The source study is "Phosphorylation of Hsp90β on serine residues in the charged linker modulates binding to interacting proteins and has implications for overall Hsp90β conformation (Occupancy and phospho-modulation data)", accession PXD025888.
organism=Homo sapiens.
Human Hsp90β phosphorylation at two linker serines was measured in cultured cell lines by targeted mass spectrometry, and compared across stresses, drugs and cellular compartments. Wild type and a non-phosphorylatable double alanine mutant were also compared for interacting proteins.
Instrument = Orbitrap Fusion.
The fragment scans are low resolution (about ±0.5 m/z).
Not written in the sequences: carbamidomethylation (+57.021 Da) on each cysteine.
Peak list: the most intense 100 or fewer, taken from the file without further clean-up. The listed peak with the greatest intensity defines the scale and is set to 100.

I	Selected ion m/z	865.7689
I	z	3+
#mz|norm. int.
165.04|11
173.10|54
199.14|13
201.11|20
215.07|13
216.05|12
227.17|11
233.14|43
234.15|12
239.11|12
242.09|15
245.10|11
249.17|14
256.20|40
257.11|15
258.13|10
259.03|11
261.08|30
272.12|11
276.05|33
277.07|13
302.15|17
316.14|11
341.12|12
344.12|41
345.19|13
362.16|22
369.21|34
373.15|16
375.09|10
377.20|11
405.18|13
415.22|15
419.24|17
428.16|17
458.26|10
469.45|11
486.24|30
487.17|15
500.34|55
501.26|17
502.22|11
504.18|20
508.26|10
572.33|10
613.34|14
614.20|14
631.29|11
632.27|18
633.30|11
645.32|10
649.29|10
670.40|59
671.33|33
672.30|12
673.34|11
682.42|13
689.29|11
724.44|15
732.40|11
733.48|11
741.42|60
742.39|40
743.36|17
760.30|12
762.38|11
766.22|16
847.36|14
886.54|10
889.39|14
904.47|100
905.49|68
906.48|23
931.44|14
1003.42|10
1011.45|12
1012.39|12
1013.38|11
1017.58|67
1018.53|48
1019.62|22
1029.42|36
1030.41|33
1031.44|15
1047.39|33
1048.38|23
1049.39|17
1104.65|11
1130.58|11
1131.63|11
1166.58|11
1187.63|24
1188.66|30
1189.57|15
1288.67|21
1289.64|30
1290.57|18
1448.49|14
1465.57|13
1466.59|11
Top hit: TVDGMQQEGTPYTGILYAGIMLTK[Label:13C(6)15N(2)]
Probability: 99%
Also possible: -
Mods: a heavy SILAC label on K24 | Mass error: -0.1 ppm | Cleavages seen: 19 of 23 | Taxon: Homo sapiens | Measured neutral mass: 2594.285 Da | Residues the ladder does not order: T1-V2, G9-T10, P11-Y12, T23-K24
Fragment annotation:
173.10  a2+
201.11  b2+
239.11  y2-NH3+
256.20  y2+
316.14  b3+
369.21  y3+
373.15  b4+
500.34  y4+
501.26  y4+ iso1
504.18  b5+
613.34  y5+
632.27  b6+
645.32  y12++ or b12-H2O++
670.40  y6+
671.33  y6+ iso1
724.44  y7-NH3+ or b14-H2O++
741.42  y7+
760.30  b7+
889.39  b8+
904.47  y8+
905.49  y8+ iso1
1017.58  y9+
1018.53  y9+ iso1
1029.42  b10-H2O+
1047.39  b10+
1048.38  b10+ iso1
1130.58  y10+
1187.63  y11+
1288.67  y12+
1465.57  b14+
1466.59  b14+ iso1